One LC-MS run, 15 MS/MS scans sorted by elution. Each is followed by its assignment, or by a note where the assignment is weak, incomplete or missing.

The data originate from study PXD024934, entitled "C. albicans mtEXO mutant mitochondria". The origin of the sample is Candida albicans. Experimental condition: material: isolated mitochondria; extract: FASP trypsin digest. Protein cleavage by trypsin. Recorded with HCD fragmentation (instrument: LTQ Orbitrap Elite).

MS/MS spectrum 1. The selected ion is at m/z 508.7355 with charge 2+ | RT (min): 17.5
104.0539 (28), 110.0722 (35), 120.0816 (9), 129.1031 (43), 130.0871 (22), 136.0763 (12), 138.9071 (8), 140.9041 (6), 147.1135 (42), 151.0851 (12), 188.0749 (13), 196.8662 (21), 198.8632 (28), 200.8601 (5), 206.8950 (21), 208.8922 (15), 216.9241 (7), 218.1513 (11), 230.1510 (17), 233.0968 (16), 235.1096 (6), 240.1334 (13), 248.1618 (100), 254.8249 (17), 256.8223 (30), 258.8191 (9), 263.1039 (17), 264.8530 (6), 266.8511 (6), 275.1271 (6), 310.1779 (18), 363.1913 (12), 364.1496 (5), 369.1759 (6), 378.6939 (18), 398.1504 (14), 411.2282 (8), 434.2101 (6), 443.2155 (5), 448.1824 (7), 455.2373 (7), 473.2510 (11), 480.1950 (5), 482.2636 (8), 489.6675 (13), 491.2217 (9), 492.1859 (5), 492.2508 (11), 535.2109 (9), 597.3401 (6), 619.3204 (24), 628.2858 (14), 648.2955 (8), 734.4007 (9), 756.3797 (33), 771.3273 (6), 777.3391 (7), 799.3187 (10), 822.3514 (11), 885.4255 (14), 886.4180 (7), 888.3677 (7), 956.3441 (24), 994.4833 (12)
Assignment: MEHHLEAK and a sodium ion in place of a proton (+21.982 Da), position not fixed by the fragments (probable)
Marked peaks:
147.1135,y1
218.1513,y2
369.1759,y3
482.2636,y4
619.3204,y5
756.3797,y6
378.6939,y6^2
885.4255,y7
443.2155,y7^2
398.1504,b3
535.2109,b4
648.2955,b5
799.3187,b6
129.1031,y1-18
130.0871,y1-17
434.2101,y7-18^2
233.0968,a2
771.3273,a6
104.0539,imm. M
110.0722,imm. H

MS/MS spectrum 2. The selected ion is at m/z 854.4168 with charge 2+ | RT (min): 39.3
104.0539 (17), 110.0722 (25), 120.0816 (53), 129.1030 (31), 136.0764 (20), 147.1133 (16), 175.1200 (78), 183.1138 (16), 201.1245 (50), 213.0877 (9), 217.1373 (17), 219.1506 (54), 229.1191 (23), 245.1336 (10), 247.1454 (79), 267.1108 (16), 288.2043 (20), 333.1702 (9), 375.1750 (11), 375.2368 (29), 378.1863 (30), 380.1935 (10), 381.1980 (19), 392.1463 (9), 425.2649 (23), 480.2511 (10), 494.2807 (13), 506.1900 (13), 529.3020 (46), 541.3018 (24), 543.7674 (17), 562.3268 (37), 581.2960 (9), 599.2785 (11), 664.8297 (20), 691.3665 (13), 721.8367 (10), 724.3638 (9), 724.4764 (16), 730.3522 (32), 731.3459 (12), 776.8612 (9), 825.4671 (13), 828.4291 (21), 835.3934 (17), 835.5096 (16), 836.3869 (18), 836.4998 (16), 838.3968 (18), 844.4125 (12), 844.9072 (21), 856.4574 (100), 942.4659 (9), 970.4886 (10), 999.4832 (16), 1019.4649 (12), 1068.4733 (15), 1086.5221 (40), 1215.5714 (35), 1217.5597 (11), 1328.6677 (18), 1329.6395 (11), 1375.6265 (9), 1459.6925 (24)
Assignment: FVMLESGNHEHHLR with an M+2 precursor (probable)
Stretches of unproven order: F1-V2
Marked peaks:
175.1200,y1
288.2043,y2
425.2649,y3
562.3268,y4
691.3665,y5
828.4291,y6
942.4659,y7
999.4832,y8
1086.5221,y9
543.7674,y9^2
1215.5714,y10
1328.6677,y11
664.8297,y11^2
1459.6925,y12
730.3522,y12^2
247.1454,b2
378.1863,b3
599.2785,y10-18^2
721.8367,y12-17^2
219.1506,a2
844.4125,precursor-18^2
844.9072,precursor-17^2
217.1373,internal ML-28
245.1336,internal ML
267.1108,internal HE
104.0539,imm. M
110.0722,imm. H
120.0816,imm. F

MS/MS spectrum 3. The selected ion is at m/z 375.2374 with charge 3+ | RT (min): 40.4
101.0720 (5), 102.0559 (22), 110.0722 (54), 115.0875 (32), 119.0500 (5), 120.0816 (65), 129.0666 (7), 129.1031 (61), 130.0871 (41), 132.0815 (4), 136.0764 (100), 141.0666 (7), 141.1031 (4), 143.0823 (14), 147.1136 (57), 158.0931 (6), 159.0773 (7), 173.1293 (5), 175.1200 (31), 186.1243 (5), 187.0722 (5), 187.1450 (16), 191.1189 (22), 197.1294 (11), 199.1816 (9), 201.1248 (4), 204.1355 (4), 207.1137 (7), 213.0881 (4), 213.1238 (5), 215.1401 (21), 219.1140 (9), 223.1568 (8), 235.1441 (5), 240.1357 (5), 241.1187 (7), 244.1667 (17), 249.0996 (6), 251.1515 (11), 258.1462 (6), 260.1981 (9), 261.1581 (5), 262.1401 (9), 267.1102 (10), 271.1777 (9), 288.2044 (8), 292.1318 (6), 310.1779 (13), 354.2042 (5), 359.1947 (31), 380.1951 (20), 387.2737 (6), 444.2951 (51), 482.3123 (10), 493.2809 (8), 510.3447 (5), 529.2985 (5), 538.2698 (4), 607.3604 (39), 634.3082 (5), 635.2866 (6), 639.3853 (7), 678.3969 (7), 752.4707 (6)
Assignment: KEIIEHIIK with an M+1 precursor (confident)
Stretches of unproven order: K1-E2
Marked peaks:
147.1136,y1
260.1981,y2
187.1450,y3^2
510.3447,y4
639.3853,y5
752.4707,y6
258.1462,b2
129.1031,y1-18
130.0871,y1-17
240.1357,b2-18
241.1187,b2-17
354.2042,b3-17
380.1951,internal IEH
493.2809,internal IIEH
102.0559,imm. E
110.0722,imm. H

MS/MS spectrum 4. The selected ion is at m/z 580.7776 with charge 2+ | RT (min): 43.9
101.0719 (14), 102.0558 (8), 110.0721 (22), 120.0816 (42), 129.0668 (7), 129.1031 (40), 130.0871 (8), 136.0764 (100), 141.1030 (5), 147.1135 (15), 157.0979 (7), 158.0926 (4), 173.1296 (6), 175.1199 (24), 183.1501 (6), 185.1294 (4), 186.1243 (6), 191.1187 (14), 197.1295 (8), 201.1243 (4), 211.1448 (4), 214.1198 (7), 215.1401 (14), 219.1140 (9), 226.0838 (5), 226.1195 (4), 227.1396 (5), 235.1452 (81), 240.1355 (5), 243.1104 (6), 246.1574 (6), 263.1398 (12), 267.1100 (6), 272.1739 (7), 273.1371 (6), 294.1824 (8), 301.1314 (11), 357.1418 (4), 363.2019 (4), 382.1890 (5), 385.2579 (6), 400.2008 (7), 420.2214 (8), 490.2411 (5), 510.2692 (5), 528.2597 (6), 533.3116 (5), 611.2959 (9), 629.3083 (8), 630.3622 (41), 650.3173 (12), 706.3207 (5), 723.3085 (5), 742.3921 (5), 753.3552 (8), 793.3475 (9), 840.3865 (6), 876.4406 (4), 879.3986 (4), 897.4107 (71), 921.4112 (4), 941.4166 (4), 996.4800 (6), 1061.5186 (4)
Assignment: YVGSGDAFSTR with an M+1 precursor (confident)
Stretches of unproven order: G5-A7, S9-T10
Marked peaks:
175.1199,y1
363.2019,y3
510.2692,y4
753.3552,y7
840.3865,y8
897.4107,y9
996.4800,y10
263.1398,b2
158.0926,y1-17
879.3986,y9-18
235.1452,a2
129.1031,internal VG-28
157.0979,internal VG
191.1187,internal AF-28
219.1140,internal AF
120.0816,imm. F
136.0764,imm. Y

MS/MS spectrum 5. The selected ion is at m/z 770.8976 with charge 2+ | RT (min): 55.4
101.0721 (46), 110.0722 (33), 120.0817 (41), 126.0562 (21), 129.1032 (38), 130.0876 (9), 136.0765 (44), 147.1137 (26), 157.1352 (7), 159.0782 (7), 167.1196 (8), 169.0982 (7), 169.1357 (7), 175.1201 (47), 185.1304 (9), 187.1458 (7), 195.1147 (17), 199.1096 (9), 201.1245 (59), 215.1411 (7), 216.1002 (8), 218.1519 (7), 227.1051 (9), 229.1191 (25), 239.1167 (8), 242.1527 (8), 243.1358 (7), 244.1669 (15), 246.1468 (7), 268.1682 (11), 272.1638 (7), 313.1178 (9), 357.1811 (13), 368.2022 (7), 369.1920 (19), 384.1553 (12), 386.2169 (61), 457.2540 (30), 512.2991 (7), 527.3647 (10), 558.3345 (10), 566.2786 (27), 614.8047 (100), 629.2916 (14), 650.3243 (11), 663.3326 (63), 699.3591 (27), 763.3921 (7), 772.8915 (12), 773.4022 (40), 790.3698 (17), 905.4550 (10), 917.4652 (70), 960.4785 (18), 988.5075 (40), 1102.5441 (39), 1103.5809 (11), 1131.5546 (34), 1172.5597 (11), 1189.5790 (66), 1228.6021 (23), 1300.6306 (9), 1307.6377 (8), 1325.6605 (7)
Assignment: LTPPPEETYSLHR with an M+1 precursor (confident)
Stretches of unproven order: L1-T2, P5-E6, E7-Y9, S10-H12
Marked peaks:
175.1201,y1
512.2991,y4
905.4550,y7
1131.5546,y9
566.2786,y9^2
614.8047,y10^2
1325.6605,y11
663.3326,y11^2
215.1411,b2
1307.6377,y11-18
187.1458,a2
110.0722,imm. H
136.0765,imm. Y

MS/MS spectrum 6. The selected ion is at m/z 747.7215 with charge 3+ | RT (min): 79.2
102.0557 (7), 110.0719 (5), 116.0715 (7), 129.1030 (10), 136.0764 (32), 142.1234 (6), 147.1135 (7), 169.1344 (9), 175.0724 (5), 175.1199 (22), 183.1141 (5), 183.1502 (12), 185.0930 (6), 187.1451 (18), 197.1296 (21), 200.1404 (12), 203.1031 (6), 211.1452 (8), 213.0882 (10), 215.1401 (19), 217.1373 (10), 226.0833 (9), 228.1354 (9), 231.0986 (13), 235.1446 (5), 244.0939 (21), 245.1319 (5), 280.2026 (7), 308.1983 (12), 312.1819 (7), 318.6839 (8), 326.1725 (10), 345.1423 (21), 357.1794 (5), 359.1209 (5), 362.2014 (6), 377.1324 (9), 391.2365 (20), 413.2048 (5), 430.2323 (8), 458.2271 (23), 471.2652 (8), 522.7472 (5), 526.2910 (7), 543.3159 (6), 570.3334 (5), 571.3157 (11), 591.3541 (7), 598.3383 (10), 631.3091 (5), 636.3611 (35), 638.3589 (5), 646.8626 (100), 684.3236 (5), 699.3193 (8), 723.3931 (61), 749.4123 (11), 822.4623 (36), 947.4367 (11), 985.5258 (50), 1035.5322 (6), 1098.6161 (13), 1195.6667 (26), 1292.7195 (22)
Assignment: ITENISSSDPPIYVSPNLHR with an M+2 precursor (confident)
Stretches of unproven order: I1-T2, E3-N4, S6-D9, P16-L18
Marked peaks:
175.1199,y1
312.1819,y2
636.3611,y5
318.6839,y5^2
723.3931,y6
362.2014,y6^2
822.4623,y7
985.5258,y8
1098.6161,y9
1195.6667,y10
598.3383,y10^2
1292.7195,y11
646.8626,y11^2
215.1401,b2
458.2271,b4
571.3157,b5
947.4367,b9
197.1296,b2-18
326.1725,b3-18
187.1451,a2
430.2323,a4
543.3159,a5
175.0724,internal SS
183.1502,internal PI-28
185.0930,internal SP
200.1404,internal NI-28
203.1031,internal TE-28
211.1452,internal PI
213.0882,internal DP
226.0833,internal EN-18
228.1354,internal NI
231.0986,internal TE
244.0939,internal EN
308.1983,internal PPI
345.1423,internal TEN
357.1794,internal ENI
377.1324,internal SSSD
471.2652,internal PPIY
570.3334,internal PPIYV
102.0557,imm. E
110.0719,imm. H
136.0764,imm. Y

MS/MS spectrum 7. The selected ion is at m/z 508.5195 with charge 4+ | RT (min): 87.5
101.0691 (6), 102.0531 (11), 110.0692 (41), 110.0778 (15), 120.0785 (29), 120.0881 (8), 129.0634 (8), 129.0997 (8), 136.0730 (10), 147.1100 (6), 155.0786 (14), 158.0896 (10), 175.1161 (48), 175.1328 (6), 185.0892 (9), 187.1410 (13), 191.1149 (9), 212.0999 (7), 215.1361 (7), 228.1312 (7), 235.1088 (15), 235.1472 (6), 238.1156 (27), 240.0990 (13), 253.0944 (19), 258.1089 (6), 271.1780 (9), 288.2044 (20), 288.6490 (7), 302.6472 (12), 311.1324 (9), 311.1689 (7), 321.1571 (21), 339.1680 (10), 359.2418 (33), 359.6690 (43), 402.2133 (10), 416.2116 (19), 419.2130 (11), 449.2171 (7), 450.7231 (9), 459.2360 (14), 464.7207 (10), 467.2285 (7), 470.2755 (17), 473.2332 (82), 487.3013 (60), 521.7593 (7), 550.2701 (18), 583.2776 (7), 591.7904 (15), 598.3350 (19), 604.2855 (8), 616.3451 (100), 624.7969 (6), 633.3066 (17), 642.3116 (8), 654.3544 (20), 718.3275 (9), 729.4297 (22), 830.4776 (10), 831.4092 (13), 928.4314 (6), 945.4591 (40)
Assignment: HDLTHNLNPGTTIEQALR with an M+1 precursor (confident)
Stretches of unproven order: H1-D2, L3-T4, L17-R18
Marked peaks:
288.2044,y2
359.2418,y3
487.3013,y4
616.3451,y5
729.4297,y6
830.4776,y7
253.0944,b2
467.2285,b4
604.2855,b5
302.6472,b5^2
718.3275,b6
359.6690,b6^2
831.4092,b7
416.2116,b7^2
945.4591,b8
473.2332,b8^2
521.7593,b9^2
550.2701,b10^2
271.1780,y2-17
470.2755,y4-17
598.3350,y5-18
449.2171,b4-18
928.4314,b8-17
464.7207,b8-17^2
591.7904,b11-18^2
642.3116,b12-18^2
240.0990,internal EQ-18
258.1089,internal EQ

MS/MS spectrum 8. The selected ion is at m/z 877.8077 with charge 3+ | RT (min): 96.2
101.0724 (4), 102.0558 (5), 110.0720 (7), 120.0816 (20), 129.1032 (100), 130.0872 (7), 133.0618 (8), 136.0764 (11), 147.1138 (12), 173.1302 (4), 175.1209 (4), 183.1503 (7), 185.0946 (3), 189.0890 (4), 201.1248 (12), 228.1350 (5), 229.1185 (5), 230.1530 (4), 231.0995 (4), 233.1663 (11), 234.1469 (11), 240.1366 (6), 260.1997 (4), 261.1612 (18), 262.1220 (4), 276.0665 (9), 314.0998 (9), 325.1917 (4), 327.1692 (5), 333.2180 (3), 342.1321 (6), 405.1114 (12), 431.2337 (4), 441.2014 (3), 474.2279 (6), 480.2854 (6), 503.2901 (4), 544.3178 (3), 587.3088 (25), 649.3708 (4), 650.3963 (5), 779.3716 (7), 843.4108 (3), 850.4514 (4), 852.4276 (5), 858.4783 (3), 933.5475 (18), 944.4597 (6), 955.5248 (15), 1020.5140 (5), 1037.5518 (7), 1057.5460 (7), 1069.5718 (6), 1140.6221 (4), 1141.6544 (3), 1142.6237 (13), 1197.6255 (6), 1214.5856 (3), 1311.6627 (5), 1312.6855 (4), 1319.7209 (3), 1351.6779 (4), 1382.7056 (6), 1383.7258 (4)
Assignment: DTKPIGGINANDIEEKPSVGIFVSK with an M+3 precursor (probable)
Stretches of unproven order: D1-K3, P4-I5, G6-I13, E14-K16, P17-V19, G20-I21
Marked peaks:
147.1138,y1
234.1469,y2
333.2180,y3
480.2854,y4
650.3963,y6
933.5475,y9
1319.7209,y12
1037.5518,y20^2
1142.6237,y22^2
129.1032,y1-18
130.0872,y1-17
327.1692,b3-18
189.0890,a2
228.1350,internal IGG
325.1917,internal PIGG
102.0558,imm. E
120.0816,imm. F

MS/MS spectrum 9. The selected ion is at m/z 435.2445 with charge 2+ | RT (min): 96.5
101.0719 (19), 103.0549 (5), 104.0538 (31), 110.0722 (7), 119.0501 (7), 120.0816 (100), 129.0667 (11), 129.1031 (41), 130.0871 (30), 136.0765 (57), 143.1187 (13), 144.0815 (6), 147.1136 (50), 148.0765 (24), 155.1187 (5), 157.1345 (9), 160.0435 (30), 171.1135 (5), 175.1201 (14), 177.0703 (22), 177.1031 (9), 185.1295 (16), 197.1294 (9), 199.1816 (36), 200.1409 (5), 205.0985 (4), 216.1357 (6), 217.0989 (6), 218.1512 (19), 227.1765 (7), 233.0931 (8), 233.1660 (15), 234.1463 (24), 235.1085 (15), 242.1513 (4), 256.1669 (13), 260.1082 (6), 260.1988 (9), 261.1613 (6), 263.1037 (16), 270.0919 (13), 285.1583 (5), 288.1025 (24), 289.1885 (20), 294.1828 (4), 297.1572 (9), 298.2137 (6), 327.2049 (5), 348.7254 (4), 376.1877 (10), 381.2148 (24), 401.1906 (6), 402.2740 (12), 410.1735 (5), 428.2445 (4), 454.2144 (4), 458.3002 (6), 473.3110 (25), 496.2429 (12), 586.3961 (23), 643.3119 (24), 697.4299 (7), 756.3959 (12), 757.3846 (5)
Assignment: ILFDFSK (probable)
Stretches of unproven order: none
Marked peaks:
147.1136,y1
234.1463,y2
381.2148,y3
496.2429,y4
643.3119,y5
756.3959,y6
227.1765,b2
129.1031,y1-18
130.0871,y1-17
216.1357,y2-18
199.1816,a2
376.1877,internal LFD
410.1735,internal FDF
120.0816,imm. F

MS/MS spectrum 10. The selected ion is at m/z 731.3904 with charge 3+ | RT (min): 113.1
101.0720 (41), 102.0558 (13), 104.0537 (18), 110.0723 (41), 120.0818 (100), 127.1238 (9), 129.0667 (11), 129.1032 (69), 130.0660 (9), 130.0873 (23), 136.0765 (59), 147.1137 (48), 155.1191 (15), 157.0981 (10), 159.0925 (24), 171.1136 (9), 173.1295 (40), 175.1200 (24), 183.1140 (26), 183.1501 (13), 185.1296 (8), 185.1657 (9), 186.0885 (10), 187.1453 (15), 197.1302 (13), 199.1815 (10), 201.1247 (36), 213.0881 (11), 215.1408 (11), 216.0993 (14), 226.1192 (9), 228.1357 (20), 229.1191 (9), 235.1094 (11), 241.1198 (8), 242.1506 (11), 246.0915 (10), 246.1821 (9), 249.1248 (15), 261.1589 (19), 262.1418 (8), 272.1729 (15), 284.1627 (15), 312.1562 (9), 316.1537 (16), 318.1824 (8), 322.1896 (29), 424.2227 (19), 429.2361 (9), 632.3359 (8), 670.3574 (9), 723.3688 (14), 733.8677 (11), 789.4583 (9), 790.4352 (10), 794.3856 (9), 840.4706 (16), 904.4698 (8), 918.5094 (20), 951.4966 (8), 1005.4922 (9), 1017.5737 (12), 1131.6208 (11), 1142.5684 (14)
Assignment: LNMQHVSTAQLQGLFVYNK with an M+1 precursor (likely)
Marked peaks:
147.1137,y1
261.1589,y2
424.2227,y3
670.3574,y5
840.4706,y7
228.1357,b2
723.3688,b6
129.1032,y1-18
130.0873,y1-17
951.4966,y8-17
632.3359,y11-17^2
318.1824,internal GLF
101.0720,imm. Q
104.0537,imm. M
110.0723,imm. H
120.0818,imm. F
136.0765,imm. Y

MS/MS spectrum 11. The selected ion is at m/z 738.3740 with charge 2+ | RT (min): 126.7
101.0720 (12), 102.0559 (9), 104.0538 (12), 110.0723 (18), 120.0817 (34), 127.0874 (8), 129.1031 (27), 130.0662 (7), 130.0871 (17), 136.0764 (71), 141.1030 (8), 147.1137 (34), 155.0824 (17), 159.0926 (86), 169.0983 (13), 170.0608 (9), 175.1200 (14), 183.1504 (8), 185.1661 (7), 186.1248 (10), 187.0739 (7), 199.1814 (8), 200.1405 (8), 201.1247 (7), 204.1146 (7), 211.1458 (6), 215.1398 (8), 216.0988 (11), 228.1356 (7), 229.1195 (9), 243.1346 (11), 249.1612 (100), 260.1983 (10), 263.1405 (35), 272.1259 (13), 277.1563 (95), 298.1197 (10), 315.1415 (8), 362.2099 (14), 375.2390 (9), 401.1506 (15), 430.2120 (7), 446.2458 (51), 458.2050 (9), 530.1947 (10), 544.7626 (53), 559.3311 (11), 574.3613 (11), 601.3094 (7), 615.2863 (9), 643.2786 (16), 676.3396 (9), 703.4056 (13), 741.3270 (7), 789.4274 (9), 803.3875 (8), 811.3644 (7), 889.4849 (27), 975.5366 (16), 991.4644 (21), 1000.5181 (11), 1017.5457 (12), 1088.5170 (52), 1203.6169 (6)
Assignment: GDVWQWESNLIK with an M+1 precursor (confident)
Stretches of unproven order: G1-V3, S8-L10
Marked peaks:
147.1137,y1
260.1983,y2
574.3613,y5
703.4056,y6
889.4849,y7
1017.5457,y8
1203.6169,y9
272.1259,b3
458.2050,b4
129.1031,y1-18
130.0871,y1-17
1000.5181,y8-17
430.2120,a4
101.0720,imm. Q
102.0559,imm. E
159.0926,imm. W

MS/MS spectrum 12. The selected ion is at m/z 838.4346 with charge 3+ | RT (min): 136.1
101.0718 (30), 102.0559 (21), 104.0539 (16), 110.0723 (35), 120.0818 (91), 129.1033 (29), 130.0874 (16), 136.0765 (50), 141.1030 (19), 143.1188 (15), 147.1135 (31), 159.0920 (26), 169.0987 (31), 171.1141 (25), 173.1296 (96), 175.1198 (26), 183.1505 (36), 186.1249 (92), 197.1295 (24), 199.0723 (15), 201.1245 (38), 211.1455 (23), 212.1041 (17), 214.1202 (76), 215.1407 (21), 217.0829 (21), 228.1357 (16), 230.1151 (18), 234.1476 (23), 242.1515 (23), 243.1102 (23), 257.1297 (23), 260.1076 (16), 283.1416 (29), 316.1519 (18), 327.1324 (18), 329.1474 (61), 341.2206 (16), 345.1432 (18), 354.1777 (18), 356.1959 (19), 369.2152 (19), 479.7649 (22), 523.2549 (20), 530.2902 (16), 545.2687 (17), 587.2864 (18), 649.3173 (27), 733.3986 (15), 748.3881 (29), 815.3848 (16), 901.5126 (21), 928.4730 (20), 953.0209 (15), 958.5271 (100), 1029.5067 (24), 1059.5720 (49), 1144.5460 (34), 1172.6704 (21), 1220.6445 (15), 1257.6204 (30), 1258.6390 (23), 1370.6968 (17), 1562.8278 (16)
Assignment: SIDTQIEINQLIDTLNNHTSSR with an M+1 precursor (probable)
Stretches of unproven order: S1-I2, T4-Q10, H18-S21
Marked peaks:
175.1198,y1
587.2864,y5
815.3848,y7
928.4730,y8
1029.5067,y9
1144.5460,y10
1257.6204,y11
1370.6968,y12
201.1245,b2
316.1519,b3
173.1296,a2
327.1324,internal DTQ-18
345.1432,internal DTQ
356.1959,internal INQ
101.0718,imm. Q
102.0559,imm. E
110.0723,imm. H

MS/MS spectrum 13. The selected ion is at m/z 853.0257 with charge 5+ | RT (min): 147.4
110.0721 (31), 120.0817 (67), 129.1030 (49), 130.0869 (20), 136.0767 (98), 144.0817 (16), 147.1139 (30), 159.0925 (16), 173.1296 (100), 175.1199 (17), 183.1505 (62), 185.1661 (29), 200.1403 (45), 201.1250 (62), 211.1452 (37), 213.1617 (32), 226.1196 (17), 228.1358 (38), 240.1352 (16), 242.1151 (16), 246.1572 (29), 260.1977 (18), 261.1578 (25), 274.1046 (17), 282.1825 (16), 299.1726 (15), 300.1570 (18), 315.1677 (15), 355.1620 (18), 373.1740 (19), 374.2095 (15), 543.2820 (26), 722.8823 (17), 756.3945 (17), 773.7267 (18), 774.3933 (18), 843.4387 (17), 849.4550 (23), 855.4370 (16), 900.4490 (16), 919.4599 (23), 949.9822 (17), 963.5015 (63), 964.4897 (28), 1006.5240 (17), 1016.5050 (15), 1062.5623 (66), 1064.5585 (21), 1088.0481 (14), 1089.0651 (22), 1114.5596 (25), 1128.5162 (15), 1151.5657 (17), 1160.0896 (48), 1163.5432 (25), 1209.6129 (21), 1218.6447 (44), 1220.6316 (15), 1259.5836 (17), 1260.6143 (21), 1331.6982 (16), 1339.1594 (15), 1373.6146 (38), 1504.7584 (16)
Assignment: SLNVGDHGTTYGGNPLASTVGSYIVDHIGDKEFLQQVENK with an M+1 precursor (probable)
Stretches of unproven order: S1-L2, V4-G13, P15-L16, A17-T19, G21-S22, D26-H27, I28-E38
Marked peaks:
147.1139,y1
261.1578,y2
774.3933,y13^2
900.4490,y15^2
949.9822,y16^2
1006.5240,y17^2
1088.0481,y18^2
1160.0896,y20^2
773.7267,y20^3
1209.6129,y21^2
1339.1594,y24^2
201.1250,b2
315.1677,b3
1259.5836,b13
1373.6146,b14
129.1030,y1-18
130.0869,y1-17
373.1740,y3-17
300.1570,y5-18^2
1151.5657,y20-17^2
1128.5162,b11-17
173.1296,a2
183.1505,internal PL-28
185.1661,internal IV-28
200.1403,internal LN-28
211.1452,internal PL
213.1617,internal IV
228.1358,internal LN
282.1825,internal PLA
110.0721,imm. H
120.0817,imm. F
136.0767,imm. Y

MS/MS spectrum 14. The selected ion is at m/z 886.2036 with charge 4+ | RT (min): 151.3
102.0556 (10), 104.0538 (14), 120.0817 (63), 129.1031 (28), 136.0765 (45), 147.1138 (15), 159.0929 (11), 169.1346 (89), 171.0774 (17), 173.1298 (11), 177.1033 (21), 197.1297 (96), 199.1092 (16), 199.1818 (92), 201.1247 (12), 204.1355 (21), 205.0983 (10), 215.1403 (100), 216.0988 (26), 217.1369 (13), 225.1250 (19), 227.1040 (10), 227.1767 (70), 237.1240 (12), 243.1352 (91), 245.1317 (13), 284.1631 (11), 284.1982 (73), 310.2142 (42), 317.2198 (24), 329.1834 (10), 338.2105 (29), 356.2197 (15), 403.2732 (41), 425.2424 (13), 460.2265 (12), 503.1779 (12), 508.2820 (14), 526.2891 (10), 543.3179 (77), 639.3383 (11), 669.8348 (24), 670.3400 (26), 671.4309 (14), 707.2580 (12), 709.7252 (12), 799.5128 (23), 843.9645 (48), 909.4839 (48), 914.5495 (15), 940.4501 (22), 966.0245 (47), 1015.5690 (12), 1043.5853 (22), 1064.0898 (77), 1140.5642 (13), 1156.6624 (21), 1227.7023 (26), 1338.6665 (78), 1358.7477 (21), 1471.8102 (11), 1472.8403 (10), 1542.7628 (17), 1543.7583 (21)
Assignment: ELLSTYGFDGDNTPVIMGSALMALEDKKPEIGK with an M+2 precursor (probable)
Stretches of unproven order: E1-L2, S4-T13, G18-L21, E25-D26, P29-E30
Marked peaks:
147.1138,y1
204.1355,y2
317.2198,y3
543.3179,y5
799.5128,y7
1043.5853,y9
1156.6624,y10
1227.7023,y11
1358.7477,y12
843.9645,y16^2
909.4839,y17^2
966.0245,y18^2
1015.5690,y19^2
1064.0898,y20^2
709.7252,y20^3
243.1352,b2
356.2197,b3
129.1031,y1-18
225.1250,b2-18
338.2105,b3-18
425.2424,b4-18
526.2891,b5-18
102.0556,a1
215.1403,a2
169.1346,internal PV-28
173.1298,internal LS-28
177.1033,internal GF-28
197.1297,internal PV
199.1092,internal TP
199.1818,internal LL-28
201.1247,internal LS
205.0983,internal GF
216.0988,internal NT
217.1369,internal IM-28
227.1040,internal PE
227.1767,internal LL
245.1317,internal IM
310.2142,internal PVI
329.1834,internal GSAL
104.0538,imm. M
120.0817,imm. F
136.0765,imm. Y

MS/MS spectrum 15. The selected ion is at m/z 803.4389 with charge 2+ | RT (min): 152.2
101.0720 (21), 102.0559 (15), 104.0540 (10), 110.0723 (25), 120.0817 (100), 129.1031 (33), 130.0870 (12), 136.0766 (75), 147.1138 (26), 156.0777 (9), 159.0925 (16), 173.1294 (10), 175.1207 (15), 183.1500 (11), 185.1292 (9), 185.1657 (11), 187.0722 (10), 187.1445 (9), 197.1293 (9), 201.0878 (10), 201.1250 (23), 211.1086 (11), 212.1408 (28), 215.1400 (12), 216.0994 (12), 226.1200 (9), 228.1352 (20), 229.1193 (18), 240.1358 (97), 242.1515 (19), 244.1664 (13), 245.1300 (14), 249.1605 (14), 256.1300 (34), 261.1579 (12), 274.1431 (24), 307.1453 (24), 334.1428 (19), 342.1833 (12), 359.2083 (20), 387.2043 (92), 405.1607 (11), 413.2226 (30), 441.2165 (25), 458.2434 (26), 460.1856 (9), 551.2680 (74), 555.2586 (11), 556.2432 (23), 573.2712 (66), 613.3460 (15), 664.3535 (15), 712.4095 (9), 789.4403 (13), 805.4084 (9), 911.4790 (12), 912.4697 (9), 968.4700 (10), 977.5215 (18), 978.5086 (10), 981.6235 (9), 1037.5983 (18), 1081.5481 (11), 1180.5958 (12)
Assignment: SSVLQ(+0.98)IAEILPFC(+57.02)K (possible); else SSVLQIAEILPFC(+57.02)K with an M+1 precursor (unlikely)
Marked peaks, assuming the first:
147.1138,y1
307.1453,y2
551.2680,y4
664.3535,y5
977.5215,y8
274.1431,b3
129.1031,y1-18
130.0870,y1-17
256.1300,b3-18
1037.5983,b10-18
405.1607,internal PFC(+57.02)
102.0559,imm. E
120.0817,imm. F